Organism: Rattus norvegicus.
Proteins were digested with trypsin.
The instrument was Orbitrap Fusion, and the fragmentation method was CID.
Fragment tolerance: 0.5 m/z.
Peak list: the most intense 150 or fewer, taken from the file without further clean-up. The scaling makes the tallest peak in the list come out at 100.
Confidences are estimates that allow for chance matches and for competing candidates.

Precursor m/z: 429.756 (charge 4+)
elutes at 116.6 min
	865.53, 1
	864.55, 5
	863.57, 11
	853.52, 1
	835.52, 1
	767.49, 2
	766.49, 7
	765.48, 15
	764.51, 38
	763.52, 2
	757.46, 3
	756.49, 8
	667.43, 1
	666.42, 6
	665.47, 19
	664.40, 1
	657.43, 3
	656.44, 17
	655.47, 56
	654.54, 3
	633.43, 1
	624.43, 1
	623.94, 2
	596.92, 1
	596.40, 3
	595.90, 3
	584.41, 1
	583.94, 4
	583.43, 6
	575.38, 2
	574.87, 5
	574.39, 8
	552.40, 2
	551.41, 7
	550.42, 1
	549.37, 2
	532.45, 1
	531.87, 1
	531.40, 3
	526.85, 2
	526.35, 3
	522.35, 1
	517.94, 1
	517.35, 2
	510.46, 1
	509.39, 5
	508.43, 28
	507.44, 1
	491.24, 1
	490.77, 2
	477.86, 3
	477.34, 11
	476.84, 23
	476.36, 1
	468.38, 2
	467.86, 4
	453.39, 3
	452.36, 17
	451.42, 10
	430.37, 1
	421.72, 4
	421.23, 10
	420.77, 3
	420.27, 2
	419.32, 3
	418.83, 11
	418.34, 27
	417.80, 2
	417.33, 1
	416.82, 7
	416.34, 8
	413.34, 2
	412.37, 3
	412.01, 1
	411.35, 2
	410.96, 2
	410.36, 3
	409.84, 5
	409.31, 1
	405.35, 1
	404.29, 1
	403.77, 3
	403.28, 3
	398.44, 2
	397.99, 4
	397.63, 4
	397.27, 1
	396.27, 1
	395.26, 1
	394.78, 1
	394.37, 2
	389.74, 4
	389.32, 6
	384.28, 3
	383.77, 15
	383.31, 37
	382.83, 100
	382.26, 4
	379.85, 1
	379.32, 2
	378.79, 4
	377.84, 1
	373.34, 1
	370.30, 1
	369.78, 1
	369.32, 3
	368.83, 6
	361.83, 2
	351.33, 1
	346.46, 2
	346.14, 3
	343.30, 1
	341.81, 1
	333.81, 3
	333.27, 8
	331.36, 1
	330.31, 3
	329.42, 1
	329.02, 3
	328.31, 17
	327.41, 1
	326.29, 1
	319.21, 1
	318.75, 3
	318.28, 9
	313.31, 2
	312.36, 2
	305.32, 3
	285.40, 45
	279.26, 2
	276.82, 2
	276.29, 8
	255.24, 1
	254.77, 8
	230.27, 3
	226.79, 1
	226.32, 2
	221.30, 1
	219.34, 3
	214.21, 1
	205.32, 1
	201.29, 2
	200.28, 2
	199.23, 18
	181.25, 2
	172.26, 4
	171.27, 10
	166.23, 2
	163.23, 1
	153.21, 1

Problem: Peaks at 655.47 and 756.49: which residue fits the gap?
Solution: Taking the difference yields 101.02, in agreement with threonine (T), residue mass 101.05.

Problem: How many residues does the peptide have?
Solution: Peptide length = 10 residues.

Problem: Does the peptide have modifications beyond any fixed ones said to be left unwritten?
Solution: Yes, the peptide has an iTRAQ 8-plex tag on the N-terminus and an iTRAQ 8-plex tag on K10.

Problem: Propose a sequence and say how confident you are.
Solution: (+304.21)-FVNVVPTFGK(+304.21) (confidence 0.99)

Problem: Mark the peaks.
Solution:
mz,ion
451.42,y1
508.43,y2
655.47,y3
328.31,y3++
756.49,y4
476.84,y6++
526.35,y7++
583.43,y8++
452.36,b1
551.41,b2
665.47,b3
764.51,b4
382.83,b4++
863.57,b5
418.34,y5-H2O++
453.39,b1 iso1
509.39,y2 iso1
552.40,b2 iso1
656.44,y3 iso1
666.42,b3 iso1
757.46,y4 iso1
765.48,b4 iso1
864.55,b5 iso1

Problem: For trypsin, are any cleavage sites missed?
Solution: No site was missed.